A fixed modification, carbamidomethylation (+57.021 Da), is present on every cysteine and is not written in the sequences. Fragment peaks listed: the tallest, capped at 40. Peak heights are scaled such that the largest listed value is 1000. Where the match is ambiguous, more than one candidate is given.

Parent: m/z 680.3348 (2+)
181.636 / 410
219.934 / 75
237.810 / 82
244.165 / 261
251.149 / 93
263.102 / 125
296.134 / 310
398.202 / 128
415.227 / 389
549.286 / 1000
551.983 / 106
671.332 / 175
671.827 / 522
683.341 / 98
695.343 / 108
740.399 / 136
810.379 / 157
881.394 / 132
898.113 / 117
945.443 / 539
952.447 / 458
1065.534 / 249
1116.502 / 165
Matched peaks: y_2 244.165, y_4 415.227, y_7 740.399, y_11++ 549.286, b_2 263.102, b_9 945.443, b_11 1116.502, y_4-NH3 398.202, prec-H2O++ 671.332, prec-NH3++ 671.827
Assignment: FDGSGRPIDNGPK (fairly confident, 85%); alternatively other (doubtful, 15%)
Chemical formula: C58H90N18O20 | Monoisotopic mass: 1358.6579 Da | Matched intensity: 59% | Organism: Saccharomyces cerevisiae | Observed mass: 1358.655 Da

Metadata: Source species: Saccharomyces cerevisiae. Experimental condition: strain: BY4741; material: isolated vacuoles; genotype: wild type; time: stationary phase. Protease used: trypsin. Which instrument and fragmentation? Orbitrap Eclipse and HCD.